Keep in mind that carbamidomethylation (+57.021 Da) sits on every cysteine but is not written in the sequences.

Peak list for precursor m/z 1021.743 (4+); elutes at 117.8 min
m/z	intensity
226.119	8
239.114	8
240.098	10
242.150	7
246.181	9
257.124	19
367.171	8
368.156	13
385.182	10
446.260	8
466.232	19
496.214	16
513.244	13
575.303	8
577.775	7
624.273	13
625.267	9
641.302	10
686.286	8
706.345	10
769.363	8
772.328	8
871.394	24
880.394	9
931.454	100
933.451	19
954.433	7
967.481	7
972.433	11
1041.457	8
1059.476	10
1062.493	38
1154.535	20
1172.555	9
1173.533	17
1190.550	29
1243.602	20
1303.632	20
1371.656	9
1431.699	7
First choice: TQHEEFVTSLAQQQQQQQQQQQQLQMPQMEAEVK via the M+1 peak (fair)
Peak labels:
| m/z | ion |
|---|---|
| 226.119 | int(PQ) |
| 240.098 | b4-NH3(2+) |
| 242.150 | int(QL) |
| 246.181 | y2 |
| 257.124 | int(QQ) |
| 367.171 | b3 |
| 385.182 | int(QQQ) |
| 446.260 | y4 |
| 466.232 | y8(2+) |
| 496.214 | b4 |
| 513.244 | int(QQQQ) |
| 575.303 | y5 |
| 577.775 | b10-H2O(2+) |
| 625.267 | b5 |
| 706.345 | y6 |
| 772.328 | b6 |
| 871.394 | b7 |
| 931.454 | y8 |
| 933.451 | b16-H2O(2+) |
| 954.433 | b8-H2O |
| 972.433 | b8 |
| 1041.457 | b9-H2O |
| 1059.476 | b9 |
| 1062.493 | y9 |
| 1154.535 | b10-H2O |
| 1172.555 | b10 |
| 1173.533 | y10-NH3 |
| 1190.550 | y10 |
| 1243.602 | b11 |
| 1303.632 | y11 |
| 1371.656 | b12 |
| 1431.699 | y12 |

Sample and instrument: Biological source: Homo sapiens. The sample: material: cell lysate tryptic digest; method: 1D RP UHPLC-MS/MS, 240 min gradient. Proteolysis: trypsin. Fragmentation was carried out by HCD.